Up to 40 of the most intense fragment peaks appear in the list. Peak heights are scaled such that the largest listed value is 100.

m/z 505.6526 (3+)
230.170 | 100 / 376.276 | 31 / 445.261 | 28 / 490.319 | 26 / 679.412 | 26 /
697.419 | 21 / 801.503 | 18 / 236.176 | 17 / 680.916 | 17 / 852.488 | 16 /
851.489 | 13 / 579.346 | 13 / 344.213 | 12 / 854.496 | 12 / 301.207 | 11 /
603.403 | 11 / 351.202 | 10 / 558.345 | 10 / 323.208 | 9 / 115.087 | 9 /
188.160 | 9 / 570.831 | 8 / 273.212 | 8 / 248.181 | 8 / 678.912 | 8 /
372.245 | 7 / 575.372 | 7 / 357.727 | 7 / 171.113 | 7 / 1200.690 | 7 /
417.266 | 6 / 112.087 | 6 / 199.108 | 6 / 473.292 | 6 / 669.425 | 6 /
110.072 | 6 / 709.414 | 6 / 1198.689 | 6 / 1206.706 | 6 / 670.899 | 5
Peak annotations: {"376.28": "y1+ +K[TMT6plex]", "490.32": "y2+ +N", "603.40": "y3+ +I", "801.50": "y5+ +PT", "344.21": "b1+ +[TMT6plex]-N", "445.26": "b2+ +T", "558.35": "b3+ +L", "357.73": "b4++ +R", "473.29": "y2-NH3+", "697.42": "b4-NH3+", "417.27": "a2+", "112.09": "imm R-NH3", "230.17": "tag ion"}
Interpretation: [TMT6plex]-NTLRPTINK[TMT6plex]
Probability correct: 99%
Alternatives: nothing close
Formula: C61[13C]8H121N17[15N]2O18
Calculated mass: 1513.9346 Da
Share of listed intensity explained: 52%
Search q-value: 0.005
From protein: V-type proton ATPase catalytic subunit A (vapA, Q76NM6)
Organism: Plasmodium falciparum

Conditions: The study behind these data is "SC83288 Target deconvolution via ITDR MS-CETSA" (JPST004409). The sample analysed here came from Plasmodium falciparum. Live parasite cells treated with SC83288 dose series or DMSO, heat challenged, soluble proteins digested, TMT labelled (DMSO TMT131, highest dose TMT126), pooled, high-pH reversed-phase fractionated into 20 fractions, analysed on Q Exactive. The sample: run type: fraction series; material: live cells; treatment: SC83288 dose series and vehicle (DMSO); thermal challenge temperature: 37 °C; TMT channels: 10-point SC83288 concentration range and DMSO; fraction: 8. The proteins were cleaved with trypsin. The measurements used Q Exactive as the mass spectrometer and HCD for fragmentation.